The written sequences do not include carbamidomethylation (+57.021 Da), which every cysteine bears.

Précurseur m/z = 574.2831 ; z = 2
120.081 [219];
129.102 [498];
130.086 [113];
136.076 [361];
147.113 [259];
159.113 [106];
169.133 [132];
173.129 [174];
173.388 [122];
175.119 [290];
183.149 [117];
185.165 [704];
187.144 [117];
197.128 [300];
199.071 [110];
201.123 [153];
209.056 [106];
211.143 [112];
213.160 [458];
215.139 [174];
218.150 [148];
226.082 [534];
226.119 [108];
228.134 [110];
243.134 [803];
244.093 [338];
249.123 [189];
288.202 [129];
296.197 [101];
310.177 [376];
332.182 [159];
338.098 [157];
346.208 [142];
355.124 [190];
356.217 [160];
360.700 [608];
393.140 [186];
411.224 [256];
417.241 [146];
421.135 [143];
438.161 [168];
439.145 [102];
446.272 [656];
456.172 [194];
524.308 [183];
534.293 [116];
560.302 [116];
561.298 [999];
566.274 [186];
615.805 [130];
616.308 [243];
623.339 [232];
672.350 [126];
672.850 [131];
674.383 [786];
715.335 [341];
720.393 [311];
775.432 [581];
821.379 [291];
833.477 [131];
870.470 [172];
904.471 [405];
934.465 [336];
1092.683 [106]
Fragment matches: y1 +R = 175.119 | y2 +L = 288.202 | y4 +SA = 446.272 | y5 +D = 561.298 | y6 +L = 674.383 | y7 +T = 775.432 | y8 +E = 904.471 | b2 +EN = 244.093 | b2-H2O = 226.082 | b3-H2O = 355.124 | b4-H2O = 456.172
Candidate: ENETLDSALR
Reliability: 99%
Alternative assignments: -
Calculated monoisotopic mass: 1146.5517 Da
Explained intensity: 31%
Cleavages seen: 7 of 9
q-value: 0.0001
Precursor neutral mass: 1146.552 Da

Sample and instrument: Sample details: organism: human gut microbiota; material: fecal microbes (stool). Enzyme: trypsin. Precursors were fragmented using HCD; instrument: Orbitrap Fusion.